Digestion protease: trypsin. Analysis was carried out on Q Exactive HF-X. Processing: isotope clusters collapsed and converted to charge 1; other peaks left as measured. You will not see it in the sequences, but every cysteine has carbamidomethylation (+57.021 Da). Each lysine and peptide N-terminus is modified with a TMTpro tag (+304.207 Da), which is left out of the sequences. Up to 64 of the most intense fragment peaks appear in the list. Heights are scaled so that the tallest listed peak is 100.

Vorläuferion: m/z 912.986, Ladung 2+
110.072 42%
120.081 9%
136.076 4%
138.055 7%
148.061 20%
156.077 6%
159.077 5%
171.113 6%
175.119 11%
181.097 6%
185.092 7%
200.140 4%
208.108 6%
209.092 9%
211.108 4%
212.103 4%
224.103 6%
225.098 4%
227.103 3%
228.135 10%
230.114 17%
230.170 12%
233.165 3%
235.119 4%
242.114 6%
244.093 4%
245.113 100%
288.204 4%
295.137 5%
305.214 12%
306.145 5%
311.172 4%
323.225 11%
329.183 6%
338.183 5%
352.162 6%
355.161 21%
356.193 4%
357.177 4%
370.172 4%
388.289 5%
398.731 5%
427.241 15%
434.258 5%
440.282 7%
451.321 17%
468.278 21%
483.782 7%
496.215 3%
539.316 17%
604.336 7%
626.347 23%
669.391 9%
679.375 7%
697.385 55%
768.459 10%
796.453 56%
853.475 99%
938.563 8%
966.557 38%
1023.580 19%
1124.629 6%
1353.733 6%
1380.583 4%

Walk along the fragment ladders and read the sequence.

Neutral mass 1823.957 Da (precursor m/z 912.986, 2+).

b ladder (N-terminus first), start = proton (1.007):
b1 468.278: +467.271 = Y with the terminal +304.21
b2 539.316: +71.038 = A
b3 626.347: +87.031 = S
b4 697.385: +71.038 = A
b5 796.453: +99.068 = V
b6 853.475: +57.022 = G
b7 966.557: +113.082 = L/I
b8 1023.580: +57.023 = G
b9 1124.629: +101.049 = T
b11 1353.733: +229.104 = perhaps Q + T (order unknown)
What remains between the final b ion and the whole peptide (MH+, less water)? 453.22 = a gap, not read here

The steps fix YASAVGLGT[gap 229.104][gap 453.22], where a mass stands for residues that they leave open. L is written for L/I.

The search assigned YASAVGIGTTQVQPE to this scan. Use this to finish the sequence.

229.104 Da is TQ, whose residues add up to 229.106.
453.22 Da is VQPE, whose residues add up to 453.222.
Its calculated mass is 1823.959 Da, and the precursor gives 1823.957.

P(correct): 99%
Interpreted peaks: 136.08 is Y immonium; 148.06 is y1; 159.08 is int AS; 171.11 is int AV; 200.14 is int QV-28; 212.10 is int TQ-18; 227.10 is y2-18; 228.14 is int QV; 230.11 is int TQ; 245.11 is y2; 305.21 is whole tag; 311.17 is int TQV-18; 329.18 is int TQV; 355.16 is y3-18; 356.19 is int QVQ; 440.28 is a1; 468.28 is b1; 539.32 is b2; 626.35 is b3; 669.39 is a4; 679.38 is b4-18; 697.39 is b4; 768.46 is a5; 796.45 is b5; 853.48 is b6; 938.56 is a7; 966.56 is b7; 1023.58 is b8; 1124.63 is b9; 1353.73 is b11